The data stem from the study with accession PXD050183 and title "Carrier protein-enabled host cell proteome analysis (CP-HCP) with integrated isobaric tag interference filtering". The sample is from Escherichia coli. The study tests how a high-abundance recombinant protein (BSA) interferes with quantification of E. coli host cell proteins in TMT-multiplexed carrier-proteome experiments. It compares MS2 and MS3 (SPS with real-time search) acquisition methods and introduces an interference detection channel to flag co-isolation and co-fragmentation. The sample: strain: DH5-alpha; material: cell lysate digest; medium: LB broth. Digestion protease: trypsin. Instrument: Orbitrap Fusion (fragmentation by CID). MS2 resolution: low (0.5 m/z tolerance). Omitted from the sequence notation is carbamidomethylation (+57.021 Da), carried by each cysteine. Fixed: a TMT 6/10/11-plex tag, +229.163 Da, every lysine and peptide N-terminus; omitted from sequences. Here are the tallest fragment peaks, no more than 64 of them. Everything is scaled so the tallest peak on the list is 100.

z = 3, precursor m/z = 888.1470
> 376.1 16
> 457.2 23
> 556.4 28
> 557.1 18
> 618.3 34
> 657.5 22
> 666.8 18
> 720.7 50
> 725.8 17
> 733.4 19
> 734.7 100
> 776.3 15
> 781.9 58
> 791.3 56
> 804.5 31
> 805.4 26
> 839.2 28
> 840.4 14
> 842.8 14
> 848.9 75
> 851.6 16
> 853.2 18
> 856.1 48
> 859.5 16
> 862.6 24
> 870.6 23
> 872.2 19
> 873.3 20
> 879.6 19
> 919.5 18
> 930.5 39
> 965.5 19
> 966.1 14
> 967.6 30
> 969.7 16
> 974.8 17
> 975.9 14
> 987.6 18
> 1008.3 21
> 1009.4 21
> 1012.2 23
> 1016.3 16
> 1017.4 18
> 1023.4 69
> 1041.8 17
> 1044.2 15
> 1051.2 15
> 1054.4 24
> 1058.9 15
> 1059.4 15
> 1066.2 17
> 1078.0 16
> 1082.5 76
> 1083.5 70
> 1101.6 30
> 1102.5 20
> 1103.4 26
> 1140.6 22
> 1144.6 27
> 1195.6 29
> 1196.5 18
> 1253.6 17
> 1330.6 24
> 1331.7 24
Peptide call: NIVPYGIDATGHIDYADLEK [near certain]
Modified residues: only the fixed ones; Molecular formula: C115[13C]8H190N26[15N]2O37; Theoretical neutral mass: 2661.4056 Da; Intensity explained: 46%; Backbone bonds with an ion: 12 of 19; Source protein: Serine hydroxymethyltransferase (glyA, Q8XA55); Residues: 141-160; Species: Escherichia coli; Observed mass: 2661.419 Da; Specificity: one end was not made by the enzyme; Residues whose order the peaks leave open: N1-I2, P4-I7, A9-G11, L18-E19
Fragment annotation: y1 (376.1) | y3 (618.3) | y4 (733.4) | y5 (804.5) | y6 (967.6) | y7 (1082.5) | y8 (1195.6) | y9 2+ (666.8) | y13 2+ (839.2) | b2 (457.2) | b3 (556.4) | b8 (1101.6) | b11 (1330.6) | b12 2+ (734.7) | b13 2+ (791.3) | b14 2+ (848.9) | b16 2+ (965.5) | b17 2+ (1023.4) | b19 2+ or a9 (1144.6) | b8 iso1 (1102.5) | y8 iso1 (1196.5) | b11 iso1 (1331.7)